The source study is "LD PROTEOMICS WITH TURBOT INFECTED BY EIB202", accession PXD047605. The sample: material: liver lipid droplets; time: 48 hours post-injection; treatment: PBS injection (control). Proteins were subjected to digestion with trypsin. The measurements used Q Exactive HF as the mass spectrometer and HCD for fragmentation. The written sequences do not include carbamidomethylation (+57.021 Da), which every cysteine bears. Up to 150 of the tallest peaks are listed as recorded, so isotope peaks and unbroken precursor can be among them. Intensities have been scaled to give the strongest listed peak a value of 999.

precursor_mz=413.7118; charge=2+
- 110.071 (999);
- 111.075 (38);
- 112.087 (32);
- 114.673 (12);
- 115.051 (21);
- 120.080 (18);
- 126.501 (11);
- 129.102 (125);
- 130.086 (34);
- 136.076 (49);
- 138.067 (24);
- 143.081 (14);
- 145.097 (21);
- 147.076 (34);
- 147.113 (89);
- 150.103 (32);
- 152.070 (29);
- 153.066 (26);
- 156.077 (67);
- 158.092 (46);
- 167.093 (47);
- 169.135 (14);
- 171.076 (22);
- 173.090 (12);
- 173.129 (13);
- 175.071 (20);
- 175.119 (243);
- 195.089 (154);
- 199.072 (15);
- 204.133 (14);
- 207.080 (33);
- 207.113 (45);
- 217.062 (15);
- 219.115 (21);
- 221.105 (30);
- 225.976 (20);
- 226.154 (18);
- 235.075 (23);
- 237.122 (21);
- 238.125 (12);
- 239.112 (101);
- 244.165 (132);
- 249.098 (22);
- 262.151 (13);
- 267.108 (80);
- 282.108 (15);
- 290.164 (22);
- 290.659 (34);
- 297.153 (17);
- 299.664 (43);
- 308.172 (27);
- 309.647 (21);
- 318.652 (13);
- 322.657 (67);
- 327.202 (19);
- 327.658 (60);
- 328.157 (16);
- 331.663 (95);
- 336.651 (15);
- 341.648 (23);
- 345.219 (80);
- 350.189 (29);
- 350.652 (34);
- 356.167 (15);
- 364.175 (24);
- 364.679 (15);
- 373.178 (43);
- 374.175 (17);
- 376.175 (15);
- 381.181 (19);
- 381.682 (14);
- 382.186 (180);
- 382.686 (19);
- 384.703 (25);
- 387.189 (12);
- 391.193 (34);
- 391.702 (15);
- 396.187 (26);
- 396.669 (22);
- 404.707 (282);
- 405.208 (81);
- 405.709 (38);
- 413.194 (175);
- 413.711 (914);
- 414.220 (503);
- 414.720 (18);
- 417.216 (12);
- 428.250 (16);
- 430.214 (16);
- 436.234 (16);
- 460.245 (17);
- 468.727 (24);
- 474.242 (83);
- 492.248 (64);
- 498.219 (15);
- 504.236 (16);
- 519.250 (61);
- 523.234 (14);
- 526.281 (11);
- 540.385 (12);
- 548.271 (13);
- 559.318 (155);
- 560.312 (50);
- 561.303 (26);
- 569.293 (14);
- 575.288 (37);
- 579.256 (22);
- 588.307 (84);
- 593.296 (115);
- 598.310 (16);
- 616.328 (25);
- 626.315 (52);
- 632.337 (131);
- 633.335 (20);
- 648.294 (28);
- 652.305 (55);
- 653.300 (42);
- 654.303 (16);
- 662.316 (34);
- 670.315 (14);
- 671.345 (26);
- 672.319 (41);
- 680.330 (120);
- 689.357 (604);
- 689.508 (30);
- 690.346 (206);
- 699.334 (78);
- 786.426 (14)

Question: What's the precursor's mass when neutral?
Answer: Using (m/z − 1.00728) × 2, the mass is 825.409 Da.

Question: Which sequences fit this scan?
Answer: HGLQTDR
Probability correct: 0.95

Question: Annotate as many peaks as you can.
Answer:
ion	m/z
imm H	110.071
imm H isotope	111.075
imm R-NH3	112.087
y1-NH3+	158.092
a2+	167.093
y1+	175.119
b2+	195.089
b3-H2O+	290.164
b3+	308.172
y3+	391.193
p-H2O++	404.707
p-H2O++ isotope	405.208
p-H2O++ 2nd isotope	405.709
p++	413.711
b4+	436.234
y4+	519.250
y5+	632.337
y5+ isotope	633.335
b6+	652.305
y6-H2O+	671.345
y6+	689.357

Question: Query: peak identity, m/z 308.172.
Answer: m/z 308.172 represents b3+, namely the first 3 residues (HGL), charge 1+.

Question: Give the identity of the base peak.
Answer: The annotation at m/z 110.071 is imm H, which stands for the immonium ion of histidine.

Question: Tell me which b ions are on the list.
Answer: b2, b3, b4 and b6.